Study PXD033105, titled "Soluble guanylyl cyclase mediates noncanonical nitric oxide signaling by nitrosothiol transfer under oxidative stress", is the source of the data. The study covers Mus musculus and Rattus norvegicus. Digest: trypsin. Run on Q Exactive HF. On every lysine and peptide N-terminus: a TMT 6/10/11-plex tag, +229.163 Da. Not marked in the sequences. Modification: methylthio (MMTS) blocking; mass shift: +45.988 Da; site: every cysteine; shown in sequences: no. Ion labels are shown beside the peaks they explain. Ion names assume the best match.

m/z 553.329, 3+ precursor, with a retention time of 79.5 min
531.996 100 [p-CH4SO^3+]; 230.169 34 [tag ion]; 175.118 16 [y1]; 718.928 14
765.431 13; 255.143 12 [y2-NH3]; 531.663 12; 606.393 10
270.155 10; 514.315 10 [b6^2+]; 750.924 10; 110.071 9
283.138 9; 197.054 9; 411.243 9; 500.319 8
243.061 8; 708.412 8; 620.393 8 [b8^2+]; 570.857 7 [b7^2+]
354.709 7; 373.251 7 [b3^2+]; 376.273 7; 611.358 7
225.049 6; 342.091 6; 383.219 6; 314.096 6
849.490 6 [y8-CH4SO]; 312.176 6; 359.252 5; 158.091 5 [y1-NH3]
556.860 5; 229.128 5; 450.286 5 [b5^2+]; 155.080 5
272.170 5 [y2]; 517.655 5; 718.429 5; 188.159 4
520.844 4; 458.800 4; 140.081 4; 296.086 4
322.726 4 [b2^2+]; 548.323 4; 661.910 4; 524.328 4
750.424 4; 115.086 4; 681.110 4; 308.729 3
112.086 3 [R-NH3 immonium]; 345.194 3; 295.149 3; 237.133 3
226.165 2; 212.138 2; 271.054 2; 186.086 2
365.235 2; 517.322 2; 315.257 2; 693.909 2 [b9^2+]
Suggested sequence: GKTPGQIVM(+15.99)PR
How sure: near certain, 99%
Modified residues: oxidation on M9
Formula: C67[13C]8H130N18[15N]2O19S
Backbone bonds with an ion: 8 of 10
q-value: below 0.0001
Source protein: Inosine triphosphate pyrophosphatase (Itpa, D3ZW55)
Measured neutral mass: 1656.965 Da
Order not shown by the fragments: G1-K2, P4-G5